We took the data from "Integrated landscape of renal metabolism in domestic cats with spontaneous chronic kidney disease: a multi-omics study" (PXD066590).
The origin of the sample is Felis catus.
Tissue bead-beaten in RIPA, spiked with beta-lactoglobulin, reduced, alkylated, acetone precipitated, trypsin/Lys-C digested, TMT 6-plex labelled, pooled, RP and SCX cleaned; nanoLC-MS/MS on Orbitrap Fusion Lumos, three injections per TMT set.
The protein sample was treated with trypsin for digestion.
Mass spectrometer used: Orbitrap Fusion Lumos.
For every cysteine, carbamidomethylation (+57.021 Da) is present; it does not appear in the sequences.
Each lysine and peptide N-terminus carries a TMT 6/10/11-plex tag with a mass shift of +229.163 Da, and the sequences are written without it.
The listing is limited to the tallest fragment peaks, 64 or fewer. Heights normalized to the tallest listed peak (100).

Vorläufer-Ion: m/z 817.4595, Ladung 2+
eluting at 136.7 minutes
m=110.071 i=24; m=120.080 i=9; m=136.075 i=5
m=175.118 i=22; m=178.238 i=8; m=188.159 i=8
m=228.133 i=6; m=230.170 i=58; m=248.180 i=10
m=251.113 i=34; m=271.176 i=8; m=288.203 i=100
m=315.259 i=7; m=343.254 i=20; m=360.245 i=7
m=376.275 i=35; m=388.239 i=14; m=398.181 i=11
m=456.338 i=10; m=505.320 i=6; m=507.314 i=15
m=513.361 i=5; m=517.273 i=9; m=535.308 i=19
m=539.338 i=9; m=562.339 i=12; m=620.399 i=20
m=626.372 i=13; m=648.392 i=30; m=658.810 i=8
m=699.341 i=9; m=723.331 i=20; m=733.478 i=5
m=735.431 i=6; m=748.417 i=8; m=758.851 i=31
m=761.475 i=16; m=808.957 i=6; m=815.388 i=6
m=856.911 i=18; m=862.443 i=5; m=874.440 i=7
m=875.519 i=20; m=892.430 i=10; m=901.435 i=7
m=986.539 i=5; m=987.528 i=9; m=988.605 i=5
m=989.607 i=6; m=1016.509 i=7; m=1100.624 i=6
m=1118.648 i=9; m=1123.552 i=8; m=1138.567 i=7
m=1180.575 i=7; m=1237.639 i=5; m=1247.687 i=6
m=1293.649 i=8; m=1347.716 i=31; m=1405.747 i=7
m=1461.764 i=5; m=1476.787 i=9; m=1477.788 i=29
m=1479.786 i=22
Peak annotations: 120.080 Imm-F; 175.118 y1; 230.170 whole tag; 271.176 y2-17; 288.203 y2; 360.245 a2; 388.239 b2; 507.314 a3; 517.273 y5; 535.308 b3; 648.392 b4; 733.478 a5; 761.475 b5; 875.519 b6; 988.605 b7; 1100.624 b8-17; 1347.716 y12
Shortlist:
#1 GTFLINLEGGDIR: 0.99
Theoretical neutral mass: 1632.9038 Da | Mass error: +0.4 ppm | Intensity explained: 41% | Bonds covered: 10 of 12 | Source protein: isoleucine--tRNA ligase (IARS2, A0ABI7W322) | Protein positions: 985-997 | Neutral mass: 1632.904 Da
Likely also present: LLGPCMDIMK (2+, m/z 818.46): 376.275 y1; 456.338 b2; 513.361 b3; 620.399 y3; 735.431 y4; 1016.509 b7; 1123.552 y7; 1180.575 y8; 1293.649 y9